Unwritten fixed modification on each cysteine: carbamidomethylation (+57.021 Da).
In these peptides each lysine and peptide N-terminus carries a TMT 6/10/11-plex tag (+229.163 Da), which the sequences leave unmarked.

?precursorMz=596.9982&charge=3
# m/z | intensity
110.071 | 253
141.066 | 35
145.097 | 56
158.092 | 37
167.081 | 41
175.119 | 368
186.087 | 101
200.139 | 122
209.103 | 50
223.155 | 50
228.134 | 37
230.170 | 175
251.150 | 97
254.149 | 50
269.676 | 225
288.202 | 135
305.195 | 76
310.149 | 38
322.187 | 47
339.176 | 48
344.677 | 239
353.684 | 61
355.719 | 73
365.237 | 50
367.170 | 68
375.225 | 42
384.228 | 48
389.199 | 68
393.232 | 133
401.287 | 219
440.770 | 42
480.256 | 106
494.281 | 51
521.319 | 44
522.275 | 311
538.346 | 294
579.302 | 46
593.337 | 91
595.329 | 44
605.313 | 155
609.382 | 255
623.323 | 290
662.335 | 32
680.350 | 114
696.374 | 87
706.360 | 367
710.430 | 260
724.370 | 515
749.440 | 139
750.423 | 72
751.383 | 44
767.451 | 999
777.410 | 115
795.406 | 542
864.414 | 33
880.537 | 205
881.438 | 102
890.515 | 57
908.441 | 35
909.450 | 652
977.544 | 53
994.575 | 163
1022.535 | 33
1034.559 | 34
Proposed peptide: YETTANLGTAHLLR - 99%
Formula: C76[13C]4H130N21[15N]O24; Calculated monoisotopic mass: 1787.9733 Da; Bonds covered: 13 of 13; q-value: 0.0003; Measured neutral mass: 1787.973 Da; Residues the ladder does not order: none
Explained peaks: 110.071 [Imm-H] | 158.092 [y1-NH3+] | 175.119 [y1+] | 186.087 [int AN] | 200.139 [int NL-CO] | 209.103 [int AH] | 223.155 [int HL-CO] | 228.134 [int NL] | 230.170 [intact tag] | 251.150 [int HL] | 269.676 [y4++] | 288.202 [y2+] | 305.195 [y5++] | 310.149 [int TAH] | 322.187 [int AHL] | 355.719 [y6++] | 365.237 [a1+] | 367.170 [int GTAH] | 375.225 [y7-H2O++] | 384.228 [y7++] | 393.232 [b1+] | 401.287 [y3+] | 440.770 [y8++] | 494.281 [a2+] | 521.319 [y4-NH3+] | 522.275 [b2+] | 538.346 [y4+] | 595.329 [a3+] | 605.313 [b3-H2O+] | 609.382 [y5+] | 623.323 [b3+] | 696.374 [a4+] | 706.360 [b4-H2O+] | 710.430 [y6+] | 724.370 [b4+] | 749.440 [y7-H2O+] | 750.423 [y7-NH3+] | 767.451 [y7+] | 795.406 [b5+] | 880.537 [y8+] | 909.450 [b6+] | 977.544 [y9-NH3+] | 994.575 [y9+] | 1022.535 [b7+]

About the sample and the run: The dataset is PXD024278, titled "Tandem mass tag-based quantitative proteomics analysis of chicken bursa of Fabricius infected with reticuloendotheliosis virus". organism=Gallus gallus. Bursa ground in liquid nitrogen, TCA/acetone precipitation, SDS lysis, trypsin digestion, TMT labelling and pooling, high-pH reversed-phase fractionation into 6 fractions; nanoLC (EASY-nLC 1000) Q Exactive Plus DDA. Conditions of this sample: strain: specific-pathogen-free chicken; material: bursa of Fabricius; fraction: 8. Digestion enzyme: trypsin. Instrument: Q Exactive Plus, HCD.